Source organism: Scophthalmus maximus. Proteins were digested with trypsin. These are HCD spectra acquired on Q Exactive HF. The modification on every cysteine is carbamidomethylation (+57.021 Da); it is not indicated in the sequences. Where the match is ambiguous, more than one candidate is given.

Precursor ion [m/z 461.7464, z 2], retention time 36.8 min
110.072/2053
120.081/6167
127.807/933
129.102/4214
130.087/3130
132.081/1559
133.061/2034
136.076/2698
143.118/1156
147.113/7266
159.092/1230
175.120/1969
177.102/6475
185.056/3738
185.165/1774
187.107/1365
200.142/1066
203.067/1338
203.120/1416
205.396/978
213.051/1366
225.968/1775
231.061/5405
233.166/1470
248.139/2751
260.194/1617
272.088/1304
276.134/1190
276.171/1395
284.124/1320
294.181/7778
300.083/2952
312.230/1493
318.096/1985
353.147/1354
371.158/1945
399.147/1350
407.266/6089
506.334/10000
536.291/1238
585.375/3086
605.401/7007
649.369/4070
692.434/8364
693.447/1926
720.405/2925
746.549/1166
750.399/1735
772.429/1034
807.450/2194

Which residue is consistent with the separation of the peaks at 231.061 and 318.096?
Here the gap is 87.035, a match for serine (S) with its residue mass of 87.032.

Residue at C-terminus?
Residue: lysine (K).

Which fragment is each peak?
y(1) at 147.113; y(2) at 294.181; y(3) at 407.266; y(4) at 506.334; y(5) at 605.401; y(6) at 692.434; b(2) at 231.061; b(3) at 318.096; y(1)-H2O at 129.102; y(1)-NH3 at 130.087; y(2)-H2O at 276.171; b(2)-H2O at 213.051; b(3)-H2O at 300.083; b(4)-H2O at 399.147; a(2) at 203.067; internal-SV at 187.107; internal-VVL at 312.230; imm F at 120.081

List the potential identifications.
1) DN(deam)SVVLFK, 0.98

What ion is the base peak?
The signal at m/z 506.334 is annotated y(4): the last 4 residues (VLFK), charge 1+.

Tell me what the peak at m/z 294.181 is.
At m/z 294.181: y(2), corresponding to the last 2 residues (FK), charge 1+.

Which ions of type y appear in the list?
y1, y2, y3, y4, y5 and y6.